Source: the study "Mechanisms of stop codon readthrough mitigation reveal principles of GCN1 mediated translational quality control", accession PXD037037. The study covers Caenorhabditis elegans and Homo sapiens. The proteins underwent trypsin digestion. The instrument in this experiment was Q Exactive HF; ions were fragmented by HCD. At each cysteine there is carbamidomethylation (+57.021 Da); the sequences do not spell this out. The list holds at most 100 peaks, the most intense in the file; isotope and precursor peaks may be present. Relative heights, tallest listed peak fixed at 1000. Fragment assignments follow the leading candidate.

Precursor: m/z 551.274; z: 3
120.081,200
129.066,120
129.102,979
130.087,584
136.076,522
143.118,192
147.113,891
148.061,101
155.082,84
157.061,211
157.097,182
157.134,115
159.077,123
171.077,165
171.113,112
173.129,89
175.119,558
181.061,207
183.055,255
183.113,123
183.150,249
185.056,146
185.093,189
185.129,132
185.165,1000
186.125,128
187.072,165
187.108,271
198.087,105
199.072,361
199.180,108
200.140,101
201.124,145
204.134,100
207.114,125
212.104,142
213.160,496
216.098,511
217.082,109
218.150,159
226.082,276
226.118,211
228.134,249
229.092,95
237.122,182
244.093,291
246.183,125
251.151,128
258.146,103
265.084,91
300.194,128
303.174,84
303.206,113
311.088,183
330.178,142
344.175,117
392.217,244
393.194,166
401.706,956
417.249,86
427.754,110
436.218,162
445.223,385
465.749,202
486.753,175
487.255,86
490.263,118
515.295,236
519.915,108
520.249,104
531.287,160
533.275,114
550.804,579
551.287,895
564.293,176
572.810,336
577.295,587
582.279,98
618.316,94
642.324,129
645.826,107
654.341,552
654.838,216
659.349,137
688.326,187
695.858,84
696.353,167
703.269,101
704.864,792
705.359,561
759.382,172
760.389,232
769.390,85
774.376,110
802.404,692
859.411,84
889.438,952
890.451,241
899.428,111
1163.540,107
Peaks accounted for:
- y1 +K, 147.11
- y2 +V, 246.18
- y3 +G, 303.21
- y4 +N, 417.25
- y5 +N, 531.29
- y6 +Q, 659.35
- y6^2, 330.18
- y7 +T, 760.39
- y9^2 +RL, 515.30
- y10^2 +D, 572.81
- y11^2 +Y, 654.34
- y12^2 +T, 704.86
- y13^2 +E, 769.39
- b2 +NE, 244.09
- y1-H2O, 129.10
- y1-NH3, 130.09
- y6-NH3, 642.32
- y10-NH3^2, 564.29
- y11-NH3^2, 645.83
- y12-H2O^2, 695.86
- y12-NH3^2, 696.35
- b2-H2O, 226.08
- a2, 216.10
- Y immonium, 136.08
- y11^2 iso1, 654.84
Likeliest peptide: NETYDRLTQNNGVK [0.99]
Mods: none
Formula: C68H110N22O26
Monoisotopic mass: 1650.7962 Da
Intensity explained: 32%
Bond coverage: 12 of 13
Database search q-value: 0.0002
Protein: K Homology domain-containing protein (vgln-1, Q17832)
Protein positions: 227-240
Order taken from the database: R6-L7
Looks chimeric with: LVSPQSTVDR/2 at m/z 551.30, with y1 175.12, b2 213.16, b3 300.19, y4 490.26, y5 577.30, y6 705.36, y7 802.40, y8 889.44